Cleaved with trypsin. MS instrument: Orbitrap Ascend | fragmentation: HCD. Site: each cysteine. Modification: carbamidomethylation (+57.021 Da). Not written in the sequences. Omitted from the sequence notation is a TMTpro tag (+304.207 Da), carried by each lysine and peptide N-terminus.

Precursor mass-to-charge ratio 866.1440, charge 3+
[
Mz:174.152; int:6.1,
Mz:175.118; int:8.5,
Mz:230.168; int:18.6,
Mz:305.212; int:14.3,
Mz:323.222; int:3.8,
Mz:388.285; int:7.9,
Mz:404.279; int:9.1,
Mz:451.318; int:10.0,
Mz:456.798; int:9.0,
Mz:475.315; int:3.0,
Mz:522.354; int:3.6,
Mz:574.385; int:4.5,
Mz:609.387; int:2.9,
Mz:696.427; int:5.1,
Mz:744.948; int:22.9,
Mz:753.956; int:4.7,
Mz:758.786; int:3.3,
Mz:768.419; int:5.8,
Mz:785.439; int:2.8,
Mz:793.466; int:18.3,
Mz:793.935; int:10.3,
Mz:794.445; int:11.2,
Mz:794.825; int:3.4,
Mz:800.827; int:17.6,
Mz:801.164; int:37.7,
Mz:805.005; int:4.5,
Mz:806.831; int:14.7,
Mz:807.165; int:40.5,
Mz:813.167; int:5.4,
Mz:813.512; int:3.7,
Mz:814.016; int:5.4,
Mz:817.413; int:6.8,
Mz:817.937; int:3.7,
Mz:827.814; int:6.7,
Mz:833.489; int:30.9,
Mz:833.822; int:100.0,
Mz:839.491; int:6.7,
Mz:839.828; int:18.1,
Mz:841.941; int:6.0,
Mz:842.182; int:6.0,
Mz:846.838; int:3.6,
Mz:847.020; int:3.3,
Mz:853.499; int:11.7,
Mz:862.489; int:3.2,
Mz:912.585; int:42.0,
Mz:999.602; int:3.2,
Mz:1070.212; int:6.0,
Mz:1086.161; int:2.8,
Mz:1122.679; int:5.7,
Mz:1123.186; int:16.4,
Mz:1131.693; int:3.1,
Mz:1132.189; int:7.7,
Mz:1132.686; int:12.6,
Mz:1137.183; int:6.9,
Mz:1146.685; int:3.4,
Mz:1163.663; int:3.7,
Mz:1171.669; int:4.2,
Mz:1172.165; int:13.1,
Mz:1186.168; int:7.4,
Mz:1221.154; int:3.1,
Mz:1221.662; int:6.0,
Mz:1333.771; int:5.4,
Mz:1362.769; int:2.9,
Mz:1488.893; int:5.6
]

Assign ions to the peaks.
451.318  y1 +K
522.354  y2 +A
609.387  y3 +S
696.427  y4 +S
793.466  y5 +P
793.935  y9 2+
404.279  b1 +V
475.315  b2 +A
574.385  b3 +V
862.489  y6-H3PO4
1488.893  y9-H3PO4
744.948  y9-H3PO4 2+
785.439  y9-NH3 2+
912.585  b6-H3PO4
456.798  b6-H3PO4 2+
853.499  b10-H3PO4 2+
833.489  prec-H3PO4 3+
305.212  tag ion

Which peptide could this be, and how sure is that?
  VAVVRT[Phospho]PPKS[Phospho]PSSAK	confident, 98%

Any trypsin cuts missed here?
2 skipped, after R5 and K9.